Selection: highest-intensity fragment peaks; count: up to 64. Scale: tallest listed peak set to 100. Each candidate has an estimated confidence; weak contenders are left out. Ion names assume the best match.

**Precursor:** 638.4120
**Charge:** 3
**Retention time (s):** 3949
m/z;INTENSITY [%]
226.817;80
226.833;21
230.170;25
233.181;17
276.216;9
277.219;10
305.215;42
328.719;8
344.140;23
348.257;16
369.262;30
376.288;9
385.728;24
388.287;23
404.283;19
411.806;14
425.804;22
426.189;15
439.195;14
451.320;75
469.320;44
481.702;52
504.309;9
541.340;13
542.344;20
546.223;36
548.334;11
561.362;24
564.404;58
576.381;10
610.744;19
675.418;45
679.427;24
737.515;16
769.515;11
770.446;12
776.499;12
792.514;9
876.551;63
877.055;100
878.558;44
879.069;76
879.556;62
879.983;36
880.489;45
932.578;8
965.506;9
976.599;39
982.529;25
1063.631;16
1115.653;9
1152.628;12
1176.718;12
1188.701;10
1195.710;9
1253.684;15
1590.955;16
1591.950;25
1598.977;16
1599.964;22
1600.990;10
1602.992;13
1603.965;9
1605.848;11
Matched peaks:
| m/z | ion |
|---|---|
| 451.320 | y1 +K(tmtpro) |
| 564.404 | y2 +L |
| 679.427 | y3 +D |
| 792.514 | y4 +L |
| 976.599 | y6 +PS |
| 1063.631 | y7 +S |
| 1176.718 | y8 +I |
| 737.515 | b1 +(tmtpro)-K(tmtpro) |
| 369.262 | b1^2 |
| 425.804 | b2^2 +I |
| 469.320 | b3^2 +S |
| 561.362 | b5^2 +PS |
| 675.418 | b7^2 +LD |
| 305.215 | cleaved tag |
Proposed peptide: (tmtpro)-K(tmtpro)ISPSLDLK(tmtpro)
Probability correct: 99%
Chemical formula: C69[13C]21H156N14[15N]6O23
Share of listed intensity explained: 28%
Bonds covered: 7 of 8
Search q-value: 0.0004
Measured neutral mass: 1912.214 Da

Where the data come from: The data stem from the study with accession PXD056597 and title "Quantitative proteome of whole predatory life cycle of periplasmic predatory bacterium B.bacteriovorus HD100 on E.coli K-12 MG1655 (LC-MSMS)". Sample from Bdellovibrio bacteriovorus HD100. Recorded for this sample: strain: HD100 and K-12 MG1655; material: cell pellet; genotype: wild type; medium: Ca/HEPES buffer. For digestion, trypsin was used. The mass spectrometer was Orbitrap Fusion Lumos.